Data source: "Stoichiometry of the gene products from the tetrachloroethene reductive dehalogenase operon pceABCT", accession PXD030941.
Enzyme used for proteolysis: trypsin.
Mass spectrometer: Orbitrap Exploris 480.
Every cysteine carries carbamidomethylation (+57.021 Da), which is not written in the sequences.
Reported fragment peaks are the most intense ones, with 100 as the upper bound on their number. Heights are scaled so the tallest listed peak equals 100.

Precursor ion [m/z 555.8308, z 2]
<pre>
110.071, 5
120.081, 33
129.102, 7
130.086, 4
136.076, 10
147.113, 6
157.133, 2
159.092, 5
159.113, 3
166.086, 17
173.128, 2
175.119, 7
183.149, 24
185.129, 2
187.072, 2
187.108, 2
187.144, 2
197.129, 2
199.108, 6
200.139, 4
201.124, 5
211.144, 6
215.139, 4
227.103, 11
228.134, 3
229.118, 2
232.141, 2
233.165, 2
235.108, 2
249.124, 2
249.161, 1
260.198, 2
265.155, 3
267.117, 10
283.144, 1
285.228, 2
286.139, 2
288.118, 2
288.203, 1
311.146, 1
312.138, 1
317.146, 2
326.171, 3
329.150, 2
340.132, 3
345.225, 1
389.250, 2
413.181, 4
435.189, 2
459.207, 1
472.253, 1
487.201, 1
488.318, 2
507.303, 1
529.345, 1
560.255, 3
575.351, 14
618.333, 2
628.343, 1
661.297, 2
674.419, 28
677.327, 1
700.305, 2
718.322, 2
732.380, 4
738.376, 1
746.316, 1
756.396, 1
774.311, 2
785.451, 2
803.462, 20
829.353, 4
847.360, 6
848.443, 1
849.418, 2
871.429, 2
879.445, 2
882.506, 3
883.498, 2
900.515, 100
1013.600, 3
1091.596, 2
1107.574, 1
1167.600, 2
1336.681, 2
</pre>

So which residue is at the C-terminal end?
Arginine, written R.

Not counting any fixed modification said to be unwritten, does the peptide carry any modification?
No, none.

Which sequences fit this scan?
PLPEVSVTIR
Confidence: 99%

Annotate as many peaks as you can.
175.119 [y1], 288.203 [y2], 389.250 [y3], 488.318 [y4], 575.351 [y5], 674.419 [y6], 803.462 [y7], 900.515 [y8], 1013.600 [y9], 507.303 [y9++], 211.144 [b2], 785.451 [y7-H2O], 882.506 [y8-H2O], 183.149 [a2], 159.113 [int VS-CO], 173.128 [int VT-CO], 187.108 [int VS], 187.144 [int TI-CO], 197.129 [int TI-H2O], 199.108 [int PE-CO], 201.124 [int VT], 215.139 [int TI], 227.103 [int PE], 229.118 [int EV], 326.171 [int PEV]

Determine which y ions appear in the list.
y1, y2, y3, y4, y5, y6, y7, y8 and y9.

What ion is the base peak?
m/z 900.515 is assigned as y8, that is, the last 8 residues (PEVSVTIR), charge 1+.

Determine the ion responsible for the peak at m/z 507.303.
Peak m/z 507.303 -> y9++: the last 9 residues (LPEVSVTIR), charge 2+.

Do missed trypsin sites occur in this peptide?
No site was missed.